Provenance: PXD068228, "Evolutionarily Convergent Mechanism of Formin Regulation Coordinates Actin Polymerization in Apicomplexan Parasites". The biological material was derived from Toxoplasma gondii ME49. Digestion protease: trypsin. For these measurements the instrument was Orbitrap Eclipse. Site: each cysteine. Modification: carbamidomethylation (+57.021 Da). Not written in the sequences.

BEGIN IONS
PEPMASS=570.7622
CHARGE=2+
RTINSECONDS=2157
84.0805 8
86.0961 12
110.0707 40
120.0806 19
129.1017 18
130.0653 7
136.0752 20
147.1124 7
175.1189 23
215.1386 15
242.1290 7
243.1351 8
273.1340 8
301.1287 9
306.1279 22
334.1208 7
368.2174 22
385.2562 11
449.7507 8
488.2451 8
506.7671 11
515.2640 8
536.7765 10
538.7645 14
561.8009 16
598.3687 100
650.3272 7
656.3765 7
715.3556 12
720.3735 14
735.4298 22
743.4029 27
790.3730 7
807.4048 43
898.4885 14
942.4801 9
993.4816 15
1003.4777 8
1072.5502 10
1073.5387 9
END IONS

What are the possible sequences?
M[Oxidation]WSSM[Oxidation]TPLR, 0.99

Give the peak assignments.
86.10 immonium L/I, 175.12 y1, 306.13 a2, 334.12 b2, 385.26 y3, 488.25 y8-H2O 2+, 538.76 parent-CH4SO 2+, 656.38 y6-CH4SO, 720.37 y6, 743.40 y7-CH4SO, 790.37 y7-NH3, 807.40 y7, 993.48 y8

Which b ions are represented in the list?
b2.

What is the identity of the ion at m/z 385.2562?
m/z 385.2562 represents y3, namely the last 3 residues (PLR), charge 1+.